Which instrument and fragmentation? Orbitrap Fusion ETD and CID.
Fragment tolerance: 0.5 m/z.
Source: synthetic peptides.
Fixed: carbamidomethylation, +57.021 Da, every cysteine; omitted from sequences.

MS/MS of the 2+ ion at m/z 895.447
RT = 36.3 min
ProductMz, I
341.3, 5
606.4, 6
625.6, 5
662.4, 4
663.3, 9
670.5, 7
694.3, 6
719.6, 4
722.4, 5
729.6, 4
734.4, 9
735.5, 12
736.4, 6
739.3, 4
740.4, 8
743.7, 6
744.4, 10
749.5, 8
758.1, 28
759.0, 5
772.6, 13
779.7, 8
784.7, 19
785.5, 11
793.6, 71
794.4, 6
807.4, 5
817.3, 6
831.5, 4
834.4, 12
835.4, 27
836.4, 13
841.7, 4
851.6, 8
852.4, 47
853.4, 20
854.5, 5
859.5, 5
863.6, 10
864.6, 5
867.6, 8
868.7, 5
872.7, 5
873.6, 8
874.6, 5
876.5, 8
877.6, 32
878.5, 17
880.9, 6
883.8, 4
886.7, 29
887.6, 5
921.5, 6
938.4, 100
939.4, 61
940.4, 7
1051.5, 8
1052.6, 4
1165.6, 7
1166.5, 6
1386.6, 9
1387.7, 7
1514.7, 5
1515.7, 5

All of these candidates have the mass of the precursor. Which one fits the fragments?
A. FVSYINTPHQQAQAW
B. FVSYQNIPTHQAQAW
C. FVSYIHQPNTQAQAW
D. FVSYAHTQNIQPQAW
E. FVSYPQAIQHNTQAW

Chosen: B (FVSYQNIPTHQAQAW). A count of matched b and y ions gives 7 for A, 14 for B, 6 for C, 6 for D and 7 for E.

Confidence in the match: strong, 90%
Peak identities: b6 at 739.3, y6 at 740.4, b13^2 at 758.1, y13^2 at 772.6, b14^2 at 793.6, b7-18 at 834.4, b7-17 at 835.4, b7-17 iso1 at 836.4, b7 at 852.4, b7 iso1 at 853.4, precursor-18^2 at 886.7, y8 at 938.4, y8 iso1 at 939.4, y9 at 1051.5, y9 iso1 at 1052.6, y10 at 1165.6, b12 at 1386.6, b12 iso1 at 1387.7, b13 at 1514.7, b13 iso1 at 1515.7